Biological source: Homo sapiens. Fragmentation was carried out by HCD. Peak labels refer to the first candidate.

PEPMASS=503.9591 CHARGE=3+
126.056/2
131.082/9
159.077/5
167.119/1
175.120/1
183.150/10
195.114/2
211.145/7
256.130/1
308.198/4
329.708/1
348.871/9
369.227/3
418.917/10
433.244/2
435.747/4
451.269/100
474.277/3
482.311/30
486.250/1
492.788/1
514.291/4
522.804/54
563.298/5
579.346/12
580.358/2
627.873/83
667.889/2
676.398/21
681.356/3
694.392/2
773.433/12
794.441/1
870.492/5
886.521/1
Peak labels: 131.082 a2, 159.077 b2, 167.119 internal-PP-CO, 175.120 y1, 183.150 internal-PL-CO, 195.114 internal-PP, 211.145 internal-PL, 256.130 b3, 308.198 internal-PPL, 369.227 y3, 418.917 y11(3+), 451.269 y12(3+), 474.277 y8(2+), 482.311 y4, 514.291 y9-NH3(2+), 522.804 y9(2+), 563.298 internal-PPRPD, 579.346 y10(2+), 627.873 y11(2+), 667.889 y12-NH3(2+), 676.398 y12(2+), 694.392 y6
Assignment: SAPPLPPRPDLPPR
How sure: secure
Calculated monoisotopic mass: 1508.8463 Da | Mass error: +6.0 ppm | From protein: E3 ubiquitin-protein ligase CBL-C (CBLC, Q9ULV8) | Taxon: Homo sapiens | Neutral mass: 1508.855 Da | Order taken from the database: S1-A2, P7-R8, P9-D10